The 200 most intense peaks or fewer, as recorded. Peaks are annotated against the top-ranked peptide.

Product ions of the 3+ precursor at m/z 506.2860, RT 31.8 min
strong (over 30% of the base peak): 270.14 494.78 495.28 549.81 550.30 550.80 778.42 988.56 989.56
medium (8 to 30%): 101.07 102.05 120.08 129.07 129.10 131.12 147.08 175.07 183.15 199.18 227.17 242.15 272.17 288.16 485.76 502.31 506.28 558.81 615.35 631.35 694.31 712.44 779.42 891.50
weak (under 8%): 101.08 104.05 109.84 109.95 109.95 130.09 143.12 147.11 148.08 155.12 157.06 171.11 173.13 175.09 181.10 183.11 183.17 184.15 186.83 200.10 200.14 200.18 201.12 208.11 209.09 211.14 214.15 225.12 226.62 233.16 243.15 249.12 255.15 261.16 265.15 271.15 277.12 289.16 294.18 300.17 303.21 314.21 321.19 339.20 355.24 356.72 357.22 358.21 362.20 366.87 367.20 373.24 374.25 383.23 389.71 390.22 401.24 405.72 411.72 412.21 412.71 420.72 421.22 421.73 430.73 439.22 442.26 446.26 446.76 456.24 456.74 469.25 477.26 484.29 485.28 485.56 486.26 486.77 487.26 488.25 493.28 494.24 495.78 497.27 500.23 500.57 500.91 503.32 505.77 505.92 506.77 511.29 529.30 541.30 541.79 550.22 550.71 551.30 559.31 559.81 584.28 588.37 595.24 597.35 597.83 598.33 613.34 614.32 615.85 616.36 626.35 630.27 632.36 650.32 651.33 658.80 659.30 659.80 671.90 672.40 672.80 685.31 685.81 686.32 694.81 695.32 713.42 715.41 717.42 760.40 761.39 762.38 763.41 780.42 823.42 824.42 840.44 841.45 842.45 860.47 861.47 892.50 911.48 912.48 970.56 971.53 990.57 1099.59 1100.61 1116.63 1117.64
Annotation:
* 147.11 = y1
* 303.21 = y2
* 374.25 = y3
* 502.31 = y4
* 631.35 = y5
* 778.42 = y6
* 389.71 = y6(2+)
* 891.50 = y7
* 446.26 = y7(2+)
* 988.56 = y8
* 494.78 = y8(2+)
* 1116.63 = y9
* 558.81 = y9(2+)
* 615.35 = y10(2+)
* 671.90 = y11(2+)
* 715.41 = y12(2+)
* 175.07 = b2
* 288.16 = b3
* 401.24 = b4
* 529.30 = b5
* 626.35 = b6
* 129.10 = y1-H2O
* 130.09 = y1-NH3
* 485.28 = y4-NH3
* 613.34 = y5-H2O
* 614.32 = y5-NH3
* 760.40 = y6-H2O
* 761.39 = y6-NH3
* 971.53 = y8-NH3
* 1099.59 = y9-NH3
* 549.81 = y9-H2O(2+)
* 550.30 = y9-NH3(2+)
* 157.06 = b2-H2O
* 270.14 = b3-H2O
* 383.23 = b4-H2O
* 511.29 = b5-H2O
* 147.08 = a2
* 373.24 = a4
* 173.13 = int(SL-CO)
* 183.11 = int(SL-H2O)
* 183.15 = int(PL-CO)
* 199.18 = int(LL-CO)
* 200.10 = int(QA)
* 201.12 = int(SL)
* 211.14 = int(PL)
* 214.15 = int(LQ-CO)
* 227.17 = int(LL)
* 233.16 = int(LF-CO)
* 242.15 = int(LQ)
* 249.12 = int(FE-CO)
* 261.16 = int(LF)
* 277.12 = int(FE)
* 314.21 = int(SLL)
* 339.20 = int(LQP)
* 355.24 = int(LLQ)
* 358.21 = int(PLF)
* 487.26 = int(PLFE)
* 101.07 = Imm-Q
* 102.05 = Imm-E
* 120.08 = Imm-F
* 148.08 = a2 isotope
* 184.15 = int(PL-CO) isotope
* 200.18 = int(LL-CO) isotope
* 243.15 = int(LQ) isotope
* 271.15 = b3-H2O isotope
* 289.16 = b3 isotope
* 390.22 = y6(2+) isotope
* 446.76 = y7(2+) isotope
* 495.28 = y8(2+) isotope
* 495.78 = y8(2+) 2nd isotope
* 550.80 = y9-NH3(2+) isotope
* 551.30 = y9-NH3(2+) 2nd isotope
* 559.31 = y9(2+) isotope
* 559.81 = y9(2+) 2nd isotope
* 615.85 = y10(2+) isotope
* 632.36 = y5 isotope
* 672.40 = y11(2+) isotope
* 779.42 = y6 isotope
* 780.42 = y6 2nd isotope
* 892.50 = y7 isotope
* 989.56 = y8 isotope
* 1117.64 = y9 isotope
First choice: SSLLQPLFEQARK 0.99
Modifications: none
Chemical formula: C68H113N19O20
Error: -3.1 ppm
Explained intensity: 74%
Backbone bonds with an ion: 12 of 12
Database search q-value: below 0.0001
Protein match: Sel1 domain protein repeat-containing protein (Amuc_2163, B2UPU2)
Location: 304-316
Observed mass: 1515.836 Da
Residues whose order the peaks leave open: none

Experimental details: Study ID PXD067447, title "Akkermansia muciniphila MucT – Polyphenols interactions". The biological material was derived from Akkermansia muciniphila ATCC BAA-835. Cell pellets lysed by sonication in Tris buffer, proteins reduced, alkylated and trypsin digested; peptides analysed by nanoLC-MS/MS on an nLC1000 with an Orbitrap Exploris 480. Conditions of this sample: strain: MucT (ATCC BAA-835); material: cells; medium: basal medium; treatment: vehicle control; time: 21 h. The digestion used trypsin. Which instrument and fragmentation? Orbitrap Exploris 480 and HCD.